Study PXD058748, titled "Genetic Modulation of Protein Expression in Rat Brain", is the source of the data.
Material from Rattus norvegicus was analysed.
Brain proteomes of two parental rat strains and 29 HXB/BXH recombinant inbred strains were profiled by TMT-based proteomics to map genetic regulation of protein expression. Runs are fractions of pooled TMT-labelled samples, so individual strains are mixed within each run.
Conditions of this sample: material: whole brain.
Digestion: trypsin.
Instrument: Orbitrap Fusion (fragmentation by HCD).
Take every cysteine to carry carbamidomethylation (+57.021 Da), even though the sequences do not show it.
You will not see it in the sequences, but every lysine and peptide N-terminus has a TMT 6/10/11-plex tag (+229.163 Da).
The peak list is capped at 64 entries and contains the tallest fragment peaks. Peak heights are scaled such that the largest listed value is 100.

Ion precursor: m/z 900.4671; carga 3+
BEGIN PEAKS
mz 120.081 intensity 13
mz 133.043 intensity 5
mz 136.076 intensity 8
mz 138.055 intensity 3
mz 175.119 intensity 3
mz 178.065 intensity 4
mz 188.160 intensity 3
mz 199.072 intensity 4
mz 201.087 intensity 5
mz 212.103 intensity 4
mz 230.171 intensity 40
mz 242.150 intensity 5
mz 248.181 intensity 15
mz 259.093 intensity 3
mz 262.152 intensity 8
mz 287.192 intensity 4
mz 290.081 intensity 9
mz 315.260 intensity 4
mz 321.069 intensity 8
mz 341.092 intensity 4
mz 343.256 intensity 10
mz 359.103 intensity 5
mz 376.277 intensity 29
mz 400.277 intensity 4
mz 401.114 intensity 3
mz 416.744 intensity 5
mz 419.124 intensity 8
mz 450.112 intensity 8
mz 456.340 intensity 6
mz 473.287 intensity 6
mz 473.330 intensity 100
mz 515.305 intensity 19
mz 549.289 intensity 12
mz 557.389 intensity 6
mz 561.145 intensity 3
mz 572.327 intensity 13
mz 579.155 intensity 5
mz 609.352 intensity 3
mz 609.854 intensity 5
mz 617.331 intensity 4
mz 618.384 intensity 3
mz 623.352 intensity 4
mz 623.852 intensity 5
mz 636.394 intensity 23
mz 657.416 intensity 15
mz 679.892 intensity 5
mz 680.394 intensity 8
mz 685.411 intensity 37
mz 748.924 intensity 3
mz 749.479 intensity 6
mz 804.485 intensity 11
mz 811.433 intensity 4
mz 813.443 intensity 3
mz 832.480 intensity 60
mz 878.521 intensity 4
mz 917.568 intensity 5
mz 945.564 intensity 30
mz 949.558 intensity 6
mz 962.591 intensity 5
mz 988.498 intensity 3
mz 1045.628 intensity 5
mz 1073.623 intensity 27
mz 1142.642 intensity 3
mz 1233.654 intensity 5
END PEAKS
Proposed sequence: LGDGLFLQCCEEVAELYPK (0.99)
Modified residues: only the fixed ones; Molecular formula: C115[13C]8H193N25[15N]2O36S2; Calculated mass: 2698.3752 Da; Share of listed intensity explained: 78%; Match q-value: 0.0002; Observed mass: 2698.379 Da; Stretches of unproven order: C10-V13
Fragment matches: imm F at 120.081 | imm C(cam) at 133.043 | imm Y at 136.076 | internal AE at 201.087 | intact tag at 230.171 | internal LQ at 242.150 | internal EE at 259.093 | internal CE at 290.081 | a1 at 315.260 | internal CC at 321.069 | b1 at 343.256 | y1 at 376.277 | b2 at 400.277 | internal CEE-H2O at 401.114 | internal CEE at 419.124 | internal CCE at 450.112 | y2 at 473.330 | b3 at 515.305 | b4 at 572.327 | internal CCEE at 579.155 | y3-H2O at 618.384 | y3 at 636.394 | a5 at 657.416 | b5 at 685.411 | y4 at 749.479 | a6 at 804.485 | b6 at 832.480 | y5 at 878.521 | a7 at 917.568 | b7 at 945.564 | y6 at 949.558 | a8 at 1045.628 | b8 at 1073.623 | b9 at 1233.654